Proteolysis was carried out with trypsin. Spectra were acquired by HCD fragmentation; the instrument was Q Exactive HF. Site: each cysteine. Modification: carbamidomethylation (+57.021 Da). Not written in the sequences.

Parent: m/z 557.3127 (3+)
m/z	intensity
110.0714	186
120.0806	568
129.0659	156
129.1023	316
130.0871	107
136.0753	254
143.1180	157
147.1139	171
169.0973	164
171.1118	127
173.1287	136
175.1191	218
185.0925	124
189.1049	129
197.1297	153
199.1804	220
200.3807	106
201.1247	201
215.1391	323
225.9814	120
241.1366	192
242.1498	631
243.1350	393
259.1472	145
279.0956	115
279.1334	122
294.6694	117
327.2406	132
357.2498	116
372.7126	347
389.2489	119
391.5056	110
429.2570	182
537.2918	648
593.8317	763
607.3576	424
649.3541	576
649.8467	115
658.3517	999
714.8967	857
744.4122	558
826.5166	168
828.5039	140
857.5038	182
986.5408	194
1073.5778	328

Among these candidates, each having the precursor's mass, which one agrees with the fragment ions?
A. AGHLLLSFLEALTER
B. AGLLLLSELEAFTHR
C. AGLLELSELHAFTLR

The answer is C. Compare the matched b and y ions: 2 for A, 5 for B and 15 for C.

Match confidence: 99%
Annotation: 658.3517 y11++, 714.8967 y12++, 593.8317 y10++, 537.2918 y9++, 242.1498 b3, 649.3541 y11-H2O++, 120.0806 immonium F, 744.4122 y6, 607.3576 y5, 243.1350 internal LE, 372.7126 y6++, 1073.5778 y9, 215.1391 internal TL, 175.1191 y1, 201.1247 internal LS, 986.5408 y8, 110.0714 immonium H, 429.2570 y7++, 857.5038 y7, 143.1180 internal GL-CO, 129.0659 b2, 197.1297 internal TL-H2O, 173.1287 internal LS-CO, 171.1118 internal GL, 389.2489 y3, 649.8467 y11-NH3++